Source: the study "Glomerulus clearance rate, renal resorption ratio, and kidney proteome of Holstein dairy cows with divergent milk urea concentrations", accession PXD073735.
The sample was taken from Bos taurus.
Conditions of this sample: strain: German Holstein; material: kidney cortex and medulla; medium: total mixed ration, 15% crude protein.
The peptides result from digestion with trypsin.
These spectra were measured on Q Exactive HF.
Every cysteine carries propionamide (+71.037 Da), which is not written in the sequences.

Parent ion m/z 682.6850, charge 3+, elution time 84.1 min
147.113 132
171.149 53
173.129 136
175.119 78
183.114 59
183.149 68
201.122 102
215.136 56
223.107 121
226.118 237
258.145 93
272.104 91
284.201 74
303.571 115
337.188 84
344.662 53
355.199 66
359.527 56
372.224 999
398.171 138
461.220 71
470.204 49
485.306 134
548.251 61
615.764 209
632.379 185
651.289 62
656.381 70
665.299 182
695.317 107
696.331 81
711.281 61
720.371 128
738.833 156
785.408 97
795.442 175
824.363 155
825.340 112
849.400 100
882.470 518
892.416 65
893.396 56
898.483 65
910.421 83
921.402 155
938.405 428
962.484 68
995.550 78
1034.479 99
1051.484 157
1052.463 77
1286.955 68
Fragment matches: 372.224: y3, 882.470: y7, 938.405: b7, 226.118: internal PQ, 632.379: y5, 795.442: y6, 1051.484: b8, 824.363: b6, 398.171: internal SYF, 173.129: internal LS-CO, 485.306: y4, 147.113: y1, 695.317: b5, 201.122: internal LS, 258.145: y2-NH3, 272.104: internal PC, 995.550: y8, 183.149: a2, 355.199: y3-NH3, 711.281: internal PCYFE, 548.251: b4, 183.114: internal LS-H2O
Peptide: LPCYFENLLSYFLPQK
Posterior probability: 0.99
Modified residues: only the fixed ones
Calculated monoisotopic mass: 2045.0332 Da
Error: -0.0 ppm
Share of listed intensity explained: 60%
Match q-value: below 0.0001
Source protein: NmrA-like family domain-containing protein 1 (NMRAL1, Q0VCN1)
Protein positions: 152-167
Precursor neutral mass: 2045.033 Da
Residues the ladder does not order: L1-Y4, P14-Q15